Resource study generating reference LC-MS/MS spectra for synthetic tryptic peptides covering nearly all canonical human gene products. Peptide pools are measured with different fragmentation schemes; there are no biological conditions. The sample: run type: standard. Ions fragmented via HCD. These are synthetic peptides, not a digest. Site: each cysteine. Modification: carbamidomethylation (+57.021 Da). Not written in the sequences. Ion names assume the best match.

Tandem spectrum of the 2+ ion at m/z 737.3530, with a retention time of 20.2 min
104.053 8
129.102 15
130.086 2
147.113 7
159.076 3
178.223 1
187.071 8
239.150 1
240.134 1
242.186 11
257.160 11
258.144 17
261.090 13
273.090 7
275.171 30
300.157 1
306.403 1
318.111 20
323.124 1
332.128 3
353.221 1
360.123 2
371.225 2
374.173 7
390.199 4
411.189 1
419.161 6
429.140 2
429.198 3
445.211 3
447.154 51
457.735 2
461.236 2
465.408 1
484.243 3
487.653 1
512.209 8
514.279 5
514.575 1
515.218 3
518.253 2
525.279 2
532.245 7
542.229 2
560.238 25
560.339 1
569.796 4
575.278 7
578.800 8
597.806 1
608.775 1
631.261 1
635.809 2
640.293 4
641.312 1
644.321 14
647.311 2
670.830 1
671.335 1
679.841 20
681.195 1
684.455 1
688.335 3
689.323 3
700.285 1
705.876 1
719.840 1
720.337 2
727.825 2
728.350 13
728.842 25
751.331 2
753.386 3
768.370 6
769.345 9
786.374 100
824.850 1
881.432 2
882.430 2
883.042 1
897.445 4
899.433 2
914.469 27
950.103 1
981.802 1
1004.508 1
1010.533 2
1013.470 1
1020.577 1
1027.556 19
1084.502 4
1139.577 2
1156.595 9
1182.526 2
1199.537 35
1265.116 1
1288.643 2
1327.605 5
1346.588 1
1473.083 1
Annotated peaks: 786.37 is y8, 447.15 is b4, 1199.54 is b12, 275.17 is y2, 914.47 is y9, 728.84 is precursor-NH3^2, 560.24 is b5, 679.84 is y13^2, 318.11 is b3, 1027.56 is y10, 258.14 is y2-NH3, 129.10 is y1-H2O, 644.32 is y12^2, 261.09 is internal ME, 728.35 is precursor-H2O^2, 242.19 is internal LK, 257.16 is y2-H2O, 769.35 is y8-NH3, 1156.60 is y11, 578.80 is y11^2, 512.21 is internal PNGGAD, 104.05 is imm M, 187.07 is b2, 374.17 is internal MEL, 575.28 is y6, 147.11 is y1, 532.25 is a5, 419.16 is a4, 1327.61 is b13, 514.28 is y10^2, 569.80 is y11-H2O^2, 390.20 is y3, 897.45 is y9-NH3, 1084.50 is b11, 689.32 is y7, 159.08 is a2, 688.34 is b6, 332.13 is internal AME, 445.21 is internal AMEL, 1010.53 is y10-NH3, 542.23 is b5-H2O, 130.09 is y1-NH3, 429.14 is b4-H2O, 457.74 is y9^2, 461.24 is y4, 899.43 is b8, 518.25 is y5, 635.81 is y12-NH3^2, 1139.58 is y11-NH3, 671.34 is y13-H2O^2 M+1, 1013.47 is b10, 670.83 is y13-H2O^2
Putative IDs:
#1 DAMELKPNGGADQK [99%]
Mass error: -1.0 ppm | Matched intensity: 87% | Bond coverage: 13 of 13 | Neutral mass: 1472.691 Da | Order not fixed by the main ion series: none